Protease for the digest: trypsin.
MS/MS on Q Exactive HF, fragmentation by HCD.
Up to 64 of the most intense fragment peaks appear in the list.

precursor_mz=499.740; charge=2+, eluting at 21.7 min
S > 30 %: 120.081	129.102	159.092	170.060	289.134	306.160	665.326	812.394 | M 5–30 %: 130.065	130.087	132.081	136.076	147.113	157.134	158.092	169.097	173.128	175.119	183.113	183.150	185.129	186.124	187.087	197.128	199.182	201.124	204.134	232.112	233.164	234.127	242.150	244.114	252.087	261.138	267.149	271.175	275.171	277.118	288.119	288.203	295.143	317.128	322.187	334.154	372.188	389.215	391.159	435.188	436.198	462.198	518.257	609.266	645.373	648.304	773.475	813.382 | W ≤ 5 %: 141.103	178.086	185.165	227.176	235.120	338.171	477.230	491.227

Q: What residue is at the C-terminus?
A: Lysine, written K.

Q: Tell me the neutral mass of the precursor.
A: With 1.00728 as the proton mass, (m/z − 1.00728) × 2 = 997.465 Da.

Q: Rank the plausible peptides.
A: WFFENAGK (0.99)

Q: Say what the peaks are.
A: imm F = 120.081, y1-H2O = 129.102, y1-NH3 = 130.087, y1 = 147.113, imm W = 159.092, y2-H2O = 186.124, y2 = 204.134, internal FF-CO = 267.149, y3 = 275.171, internal FE = 277.118, internal FF = 295.143, a2 = 306.160, b2 = 334.154, y4-NH3 = 372.188, y4 = 389.215, internal FEN = 391.159, internal FENA = 462.198, precursor-NH3++ = 491.227, y5 = 518.257, y6-NH3 = 648.304, y6 = 665.326, y7 = 812.394

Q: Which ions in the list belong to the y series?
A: y1, y2, y3, y4, y5, y6 and y7.

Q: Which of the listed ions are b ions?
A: b2.